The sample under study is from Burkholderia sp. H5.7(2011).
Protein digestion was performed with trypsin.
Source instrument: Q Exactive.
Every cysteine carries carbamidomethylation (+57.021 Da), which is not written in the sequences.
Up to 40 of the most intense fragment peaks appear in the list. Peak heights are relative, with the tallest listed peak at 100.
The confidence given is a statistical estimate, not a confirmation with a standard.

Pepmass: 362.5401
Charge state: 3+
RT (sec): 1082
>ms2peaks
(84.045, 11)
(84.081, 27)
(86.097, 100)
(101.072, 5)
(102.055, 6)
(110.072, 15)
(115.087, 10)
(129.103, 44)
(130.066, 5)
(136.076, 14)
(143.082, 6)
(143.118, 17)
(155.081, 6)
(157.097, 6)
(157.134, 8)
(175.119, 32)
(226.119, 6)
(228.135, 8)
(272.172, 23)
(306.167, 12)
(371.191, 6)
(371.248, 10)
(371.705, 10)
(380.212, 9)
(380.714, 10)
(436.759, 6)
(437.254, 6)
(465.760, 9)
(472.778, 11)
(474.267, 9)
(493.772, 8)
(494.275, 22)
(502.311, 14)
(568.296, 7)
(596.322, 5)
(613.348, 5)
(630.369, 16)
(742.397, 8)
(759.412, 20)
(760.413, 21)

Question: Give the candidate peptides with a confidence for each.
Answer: VGGIEQAQKR
ID confidence: confident
Runners-up: none found

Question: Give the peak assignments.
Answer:
175.12	y1
502.31	y4
630.37	y5
759.41	y6
380.21	y6++
493.77	y9++
157.10	b2
613.35	y5-NH3
129.10	a2
228.14	internal GGI
371.19	internal IEQ
84.05	Imm-E-H2O
84.08	Imm-K-NH3
86.10	Imm-L/I
101.07	Imm-Q
102.06	Imm-E

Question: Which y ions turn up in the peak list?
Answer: y1, y4, y5, y6 and y9.

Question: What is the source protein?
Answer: DEAD/DEAH box helicase (VL15_02970, A0A0J5X5V3, Burkholderia cepacia), residues 357 to 366.

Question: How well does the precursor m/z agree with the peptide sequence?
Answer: Error -0.4 ppm vs. calculated m/z 362.5402.